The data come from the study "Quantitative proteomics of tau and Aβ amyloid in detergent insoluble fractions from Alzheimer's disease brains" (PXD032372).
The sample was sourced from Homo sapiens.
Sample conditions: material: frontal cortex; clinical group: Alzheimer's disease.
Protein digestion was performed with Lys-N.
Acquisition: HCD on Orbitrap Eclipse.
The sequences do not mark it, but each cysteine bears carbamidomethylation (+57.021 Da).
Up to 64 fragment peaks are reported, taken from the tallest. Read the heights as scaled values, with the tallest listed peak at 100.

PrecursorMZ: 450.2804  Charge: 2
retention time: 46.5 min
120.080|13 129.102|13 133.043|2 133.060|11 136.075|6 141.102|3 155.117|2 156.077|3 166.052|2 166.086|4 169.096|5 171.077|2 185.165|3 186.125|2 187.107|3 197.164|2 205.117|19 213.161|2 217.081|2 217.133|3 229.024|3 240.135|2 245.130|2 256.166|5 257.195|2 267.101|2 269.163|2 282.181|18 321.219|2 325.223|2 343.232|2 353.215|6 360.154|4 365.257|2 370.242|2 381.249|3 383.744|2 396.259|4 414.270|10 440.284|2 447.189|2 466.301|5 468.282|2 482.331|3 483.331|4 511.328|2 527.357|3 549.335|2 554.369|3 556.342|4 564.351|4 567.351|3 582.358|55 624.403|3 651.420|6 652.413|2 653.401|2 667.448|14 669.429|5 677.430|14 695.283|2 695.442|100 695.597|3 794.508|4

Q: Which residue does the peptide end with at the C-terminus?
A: Serine, symbol S.

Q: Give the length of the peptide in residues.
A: It contains 9 residues.

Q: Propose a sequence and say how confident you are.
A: KTIAPALVS
Conf.: 99%

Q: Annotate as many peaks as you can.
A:
141.10: int. AP-CO
169.10: int. AP
187.11: y2-H2O
205.12: y2
240.14: int. APA
256.17: b5^2
282.18: int. IAP
325.22: b3-H2O
343.23: b3
353.22: int. IAPA
381.25: int. PALV
396.26: b4-H2O
414.27: b4
468.28: y5-H2O
564.35: b6-H2O
582.36: b6
667.45: a7
677.43: b7-H2O
695.44: b7
794.51: b8

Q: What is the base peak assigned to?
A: mz=695.442; ion=b7; description=the first 7 residues (KTIAPAL), charge 1+